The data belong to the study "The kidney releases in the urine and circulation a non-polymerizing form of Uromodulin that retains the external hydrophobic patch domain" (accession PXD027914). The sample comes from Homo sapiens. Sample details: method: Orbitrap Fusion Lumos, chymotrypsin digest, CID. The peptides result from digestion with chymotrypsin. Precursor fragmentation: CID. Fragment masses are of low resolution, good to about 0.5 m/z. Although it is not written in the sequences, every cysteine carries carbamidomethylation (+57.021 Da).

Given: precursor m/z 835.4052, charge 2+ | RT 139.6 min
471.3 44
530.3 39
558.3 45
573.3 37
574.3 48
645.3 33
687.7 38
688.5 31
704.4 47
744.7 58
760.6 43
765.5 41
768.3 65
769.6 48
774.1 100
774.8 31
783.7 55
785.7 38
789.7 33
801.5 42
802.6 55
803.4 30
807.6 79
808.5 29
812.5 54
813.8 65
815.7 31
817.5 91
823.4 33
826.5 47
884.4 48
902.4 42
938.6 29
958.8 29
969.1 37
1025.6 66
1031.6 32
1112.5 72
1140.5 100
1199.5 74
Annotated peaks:
- 1140.5: y10
- 1199.5: b11
- 1112.5: b10
- 1025.6: y9
- 768.3: y7
- 826.5: parent-H2O(2+)
- 558.3: y5
- 471.3: y4
- 902.4: b8
- 530.3: b5
- 645.3: b6
Rank 1: N(+0.98)ATELDPCPLSPELL (prob. 80%); another sequence or form (prob. 20%)